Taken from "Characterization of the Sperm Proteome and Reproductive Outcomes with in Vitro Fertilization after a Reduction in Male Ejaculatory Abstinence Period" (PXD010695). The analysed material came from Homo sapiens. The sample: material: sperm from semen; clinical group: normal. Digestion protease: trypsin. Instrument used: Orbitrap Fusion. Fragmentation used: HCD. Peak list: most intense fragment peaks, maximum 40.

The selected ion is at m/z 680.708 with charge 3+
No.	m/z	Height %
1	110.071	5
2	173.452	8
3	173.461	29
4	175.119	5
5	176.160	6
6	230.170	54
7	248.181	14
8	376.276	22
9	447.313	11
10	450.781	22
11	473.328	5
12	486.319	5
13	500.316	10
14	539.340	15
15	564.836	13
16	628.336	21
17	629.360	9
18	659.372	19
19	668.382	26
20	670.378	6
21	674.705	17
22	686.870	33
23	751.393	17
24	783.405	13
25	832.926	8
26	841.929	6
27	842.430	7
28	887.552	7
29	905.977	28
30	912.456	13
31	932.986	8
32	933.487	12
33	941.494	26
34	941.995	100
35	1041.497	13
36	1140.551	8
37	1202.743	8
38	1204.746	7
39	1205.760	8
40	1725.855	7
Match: [+229.1629]-PSK[+229.1629]EVEEDEYK[+229.1629] (very strong, 99%)
Mods: a TMT 6/10/11-plex tag on the N-terminus, a TMT 6/10/11-plex tag on K3 and a TMT 6/10/11-plex tag on K11; Elemental formula: C82[13C]12H149N16[15N]3O30; Theoretical neutral mass: 2039.1031 Da; Share of listed intensity explained: 45%; Bond coverage: 7 of 10; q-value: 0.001; Source protein: Endoplasmin (HSP90B1, P14625); Species: Homo sapiens; Neutral mass: 2039.102 Da
Marked peaks:
376.28,y1
539.34,y2
668.38,y3
783.41,y4
912.46,y5
1041.50,y6
1140.55,y7
450.78,b4++
500.32,b5++
564.84,b6++
629.36,b7++
686.87,b8++
751.39,b9++
832.93,b10++
674.71,precursor-H2O+++
230.17,cleaved tag